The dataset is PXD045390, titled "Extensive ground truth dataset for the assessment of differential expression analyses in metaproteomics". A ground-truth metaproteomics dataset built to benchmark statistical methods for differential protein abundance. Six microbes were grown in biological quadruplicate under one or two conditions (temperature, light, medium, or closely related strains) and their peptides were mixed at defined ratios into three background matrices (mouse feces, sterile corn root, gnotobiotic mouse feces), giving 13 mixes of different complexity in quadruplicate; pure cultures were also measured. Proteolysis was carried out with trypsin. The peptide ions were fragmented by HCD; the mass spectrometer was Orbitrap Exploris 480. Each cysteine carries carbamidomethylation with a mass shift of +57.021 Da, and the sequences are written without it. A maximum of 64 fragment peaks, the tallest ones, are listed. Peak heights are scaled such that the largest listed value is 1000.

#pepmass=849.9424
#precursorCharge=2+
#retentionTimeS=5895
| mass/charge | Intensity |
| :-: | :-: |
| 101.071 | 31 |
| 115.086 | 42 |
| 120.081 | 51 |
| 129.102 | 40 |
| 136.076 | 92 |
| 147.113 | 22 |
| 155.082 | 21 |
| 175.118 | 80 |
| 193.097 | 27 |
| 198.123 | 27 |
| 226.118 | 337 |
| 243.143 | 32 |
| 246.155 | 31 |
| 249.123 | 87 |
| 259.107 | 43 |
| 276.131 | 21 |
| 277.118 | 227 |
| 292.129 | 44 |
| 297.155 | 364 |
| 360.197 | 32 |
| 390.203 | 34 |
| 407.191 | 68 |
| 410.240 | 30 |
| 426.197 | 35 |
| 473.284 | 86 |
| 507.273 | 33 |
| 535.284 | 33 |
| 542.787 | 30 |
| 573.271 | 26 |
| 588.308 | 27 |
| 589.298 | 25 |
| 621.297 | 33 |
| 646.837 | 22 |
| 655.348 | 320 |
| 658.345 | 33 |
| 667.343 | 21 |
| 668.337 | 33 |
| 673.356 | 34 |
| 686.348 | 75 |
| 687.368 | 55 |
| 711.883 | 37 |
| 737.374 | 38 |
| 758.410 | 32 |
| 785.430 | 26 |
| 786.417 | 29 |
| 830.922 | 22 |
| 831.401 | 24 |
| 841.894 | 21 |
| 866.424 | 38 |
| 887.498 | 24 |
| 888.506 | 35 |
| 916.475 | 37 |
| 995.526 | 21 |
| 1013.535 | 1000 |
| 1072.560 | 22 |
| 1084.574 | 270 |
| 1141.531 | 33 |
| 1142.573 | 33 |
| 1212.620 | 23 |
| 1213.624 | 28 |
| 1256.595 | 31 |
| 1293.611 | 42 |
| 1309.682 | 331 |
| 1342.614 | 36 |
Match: EFLPQAPGTAVDIGAGR [almost certain, 99%]
Elemental formula: C75H119N21O24 | Monoisotopic mass: 1697.8737 Da | Precursor mass error: -2.0 ppm | Explained intensity: 78% | Cleavages seen: 13 of 16 | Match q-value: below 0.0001 | Source protein: Putative methyltransferase (RL0814, Q7WYR7) | Location: 53-69 | Observed mass: 1697.870 Da
Peak identities: 101.07: imm Q, 120.08: imm F, 155.08: internal PG, 175.12: y1, 198.12: internal PQ-CO, 226.12: internal PQ, 249.12: a2, 259.11: b2-H2O, 277.12: b2, 297.16: internal PQA, 360.20: y4, 390.20: b3, 410.24: internal LPQA, 473.28: y5, 507.27: y11^2, 542.79: y12^2, 588.31: y6, 646.84: y14-NH3^2, 655.35: y14^2, 668.34: b6-H2O, 686.35: b6, 687.37: y7, 711.88: y15^2, 758.41: y8, 785.43: y16^2, 916.48: y10, 995.53: y11-H2O, 1013.54: y11, 1084.57: y12, 1212.62: y13, 1213.62: y13 isotope, 1309.68: y14